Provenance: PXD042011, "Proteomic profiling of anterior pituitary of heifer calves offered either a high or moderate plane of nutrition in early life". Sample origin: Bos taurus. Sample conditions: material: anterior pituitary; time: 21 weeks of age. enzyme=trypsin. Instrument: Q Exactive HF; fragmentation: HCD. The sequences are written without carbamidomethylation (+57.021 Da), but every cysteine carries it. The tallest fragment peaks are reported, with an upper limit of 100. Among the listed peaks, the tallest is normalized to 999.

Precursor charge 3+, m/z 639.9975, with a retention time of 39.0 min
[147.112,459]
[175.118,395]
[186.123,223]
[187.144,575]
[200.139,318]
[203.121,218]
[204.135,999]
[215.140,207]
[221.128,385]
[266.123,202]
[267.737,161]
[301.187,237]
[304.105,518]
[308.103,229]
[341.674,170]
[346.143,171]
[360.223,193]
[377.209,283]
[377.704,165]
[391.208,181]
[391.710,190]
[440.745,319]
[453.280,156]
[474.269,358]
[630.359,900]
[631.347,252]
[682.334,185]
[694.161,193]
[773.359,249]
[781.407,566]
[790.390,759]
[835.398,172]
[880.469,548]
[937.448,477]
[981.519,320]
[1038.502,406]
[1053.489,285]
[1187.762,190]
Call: HQRPYVVTFCGVNGVGK, very high
Mods: only the fixed ones
Intensity explained: 60%
Bonds covered: 11 of 16
Protein: Signal recognition particle receptor subunit alpha (SRPRA, Q3MHE8)
Precursor neutral mass: 1916.971 Da
Residues the ladder does not order: H1-Q2, R3-Y5, G11-V12, G14-V15
Peaks accounted for:
147.112 y1
204.135 y2
360.223 y4
474.269 y5
630.359 y7
790.390 y8
937.448 y9
1038.502 y10
266.123 b2
682.334 b5
341.674 b5++
781.407 b6
391.208 b6++
880.469 b7
440.745 b7++
981.519 b8
186.123 y2-H2O
773.359 y8-NH3
308.103 internal FC